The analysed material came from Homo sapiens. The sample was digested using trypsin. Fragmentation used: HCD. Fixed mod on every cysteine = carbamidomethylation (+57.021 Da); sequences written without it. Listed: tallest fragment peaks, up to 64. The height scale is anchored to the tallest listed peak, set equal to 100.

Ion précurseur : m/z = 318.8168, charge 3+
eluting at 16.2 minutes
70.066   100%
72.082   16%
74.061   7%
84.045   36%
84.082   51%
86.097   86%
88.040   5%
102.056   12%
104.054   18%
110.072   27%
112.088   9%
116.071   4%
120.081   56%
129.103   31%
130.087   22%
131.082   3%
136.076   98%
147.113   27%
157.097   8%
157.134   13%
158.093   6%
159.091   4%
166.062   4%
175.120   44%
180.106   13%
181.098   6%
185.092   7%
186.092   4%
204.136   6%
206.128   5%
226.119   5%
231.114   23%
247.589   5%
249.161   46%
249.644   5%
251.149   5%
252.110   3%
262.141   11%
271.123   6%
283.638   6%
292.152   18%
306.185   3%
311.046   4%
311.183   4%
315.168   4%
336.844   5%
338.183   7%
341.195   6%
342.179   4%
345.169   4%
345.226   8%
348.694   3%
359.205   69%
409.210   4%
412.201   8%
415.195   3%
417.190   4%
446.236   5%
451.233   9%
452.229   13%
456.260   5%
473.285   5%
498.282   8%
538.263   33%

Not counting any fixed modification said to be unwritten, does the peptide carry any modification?
Nope.

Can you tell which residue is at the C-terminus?
Lysine (K)

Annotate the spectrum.
y1^2 = 74.061, imm E-H2O = 84.045, imm K-NH3 = 84.082, imm D = 88.040, imm E = 102.056, imm M = 104.054, imm R-NH3 = 112.088, imm F = 120.081, y1-H2O = 129.103, y1-NH3 = 130.087, y1 = 147.113, y2 = 262.141, b2-NH3 = 271.123, y3 = 409.210, y6^2 = 412.201, b3 = 417.190

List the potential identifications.
MREEFDK
Posterior probability: 95%

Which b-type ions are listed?
b3.